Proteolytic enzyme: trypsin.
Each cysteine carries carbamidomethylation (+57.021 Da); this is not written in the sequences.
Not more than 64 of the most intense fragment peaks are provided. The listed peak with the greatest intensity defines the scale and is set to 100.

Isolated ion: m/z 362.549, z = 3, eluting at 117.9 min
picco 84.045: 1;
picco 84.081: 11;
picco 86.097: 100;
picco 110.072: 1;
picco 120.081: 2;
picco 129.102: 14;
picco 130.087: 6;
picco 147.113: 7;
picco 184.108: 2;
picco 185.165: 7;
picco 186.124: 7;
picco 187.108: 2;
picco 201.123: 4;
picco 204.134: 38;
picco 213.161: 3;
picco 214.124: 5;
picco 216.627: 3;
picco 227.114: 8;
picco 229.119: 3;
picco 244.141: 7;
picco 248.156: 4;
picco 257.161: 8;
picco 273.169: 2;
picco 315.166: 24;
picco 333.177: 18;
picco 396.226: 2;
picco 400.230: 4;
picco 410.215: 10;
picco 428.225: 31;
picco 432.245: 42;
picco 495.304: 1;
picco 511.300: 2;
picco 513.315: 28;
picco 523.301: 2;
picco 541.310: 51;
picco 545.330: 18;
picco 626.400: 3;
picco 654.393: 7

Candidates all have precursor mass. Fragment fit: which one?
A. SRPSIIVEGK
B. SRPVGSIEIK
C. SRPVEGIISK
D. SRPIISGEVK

(A)
How many b and y ions does each candidate match? 11 for A, 2 for B, 2 for C and 5 for D.

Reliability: very strong, 99%
Annotation: y1 at 147.113, y2 at 204.134, y3 at 333.177, y4 at 432.245, y4^2 at 216.627, y5 at 545.330, y5^2 at 273.169, b2 at 244.141, b4 at 428.225, b5 at 541.310, b6 at 654.393, y1-H2O at 129.102, y1-NH3 at 130.087, y2-H2O at 186.124, y2-NH3 at 187.108, y3-H2O at 315.166, b2-NH3 at 227.114, b4-H2O at 410.215, b5-H2O at 523.301, a4 at 400.230, a5 at 513.315, a6 at 626.400, internal-IV-CO at 185.165, internal-SI at 201.123, internal-IV at 213.161, internal-VE at 229.119, Imm-E-H2O at 84.045, Imm-K-NH3 at 84.081, Imm-L/I at 86.097